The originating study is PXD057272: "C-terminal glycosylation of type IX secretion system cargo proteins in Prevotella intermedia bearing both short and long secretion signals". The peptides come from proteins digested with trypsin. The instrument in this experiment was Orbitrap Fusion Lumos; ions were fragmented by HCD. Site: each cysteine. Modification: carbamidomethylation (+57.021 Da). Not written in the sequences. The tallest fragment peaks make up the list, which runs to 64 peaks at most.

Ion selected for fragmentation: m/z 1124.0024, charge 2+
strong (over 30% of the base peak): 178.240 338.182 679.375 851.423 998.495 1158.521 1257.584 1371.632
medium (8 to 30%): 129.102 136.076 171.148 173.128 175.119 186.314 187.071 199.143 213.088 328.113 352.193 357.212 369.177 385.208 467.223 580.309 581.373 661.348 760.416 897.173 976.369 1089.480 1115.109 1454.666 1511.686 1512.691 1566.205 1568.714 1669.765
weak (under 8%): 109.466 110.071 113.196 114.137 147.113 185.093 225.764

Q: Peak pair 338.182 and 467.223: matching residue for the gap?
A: The separation is 129.041, consistent with glutamate (E) at residue mass 129.043.

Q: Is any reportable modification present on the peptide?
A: Yes, the peptide bears oxidation on M9.

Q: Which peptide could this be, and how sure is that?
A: VVGEETGGM(+15.99)NVCFGDVLEYR
How sure: secure

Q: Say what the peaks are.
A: Imm-Y (136.08); a_2 (171.15); y_1 (175.12); int GE (187.07); b_2 (199.14); y_2 (338.18); a_4 (357.21); b_4 (385.21); y_3 (467.22); y_4 (580.31); y_5 (679.38); y_7 (851.42); y_8 (998.50); b_11 (1089.48); y_9 (1158.52); y_10 (1257.58); y_11 (1371.63); y_12-CH4SO (1454.67); y_13-CH4SO (1511.69); y_13-CH4SO iso1 (1512.69); y_14-CH4SO (1568.71); y_15-CH4SO (1669.77)

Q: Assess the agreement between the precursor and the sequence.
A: Computed m/z 1124.0065, giving -3.6 ppm error.

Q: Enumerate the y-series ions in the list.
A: y1, y2, y3, y4, y5, y7, y8, y9, y10 and y11.

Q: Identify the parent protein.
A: Peptidase S41 (CTM59_07760, A0A2M8TJD7), residues 417 to 436; it is shared, with other genes numbering 9.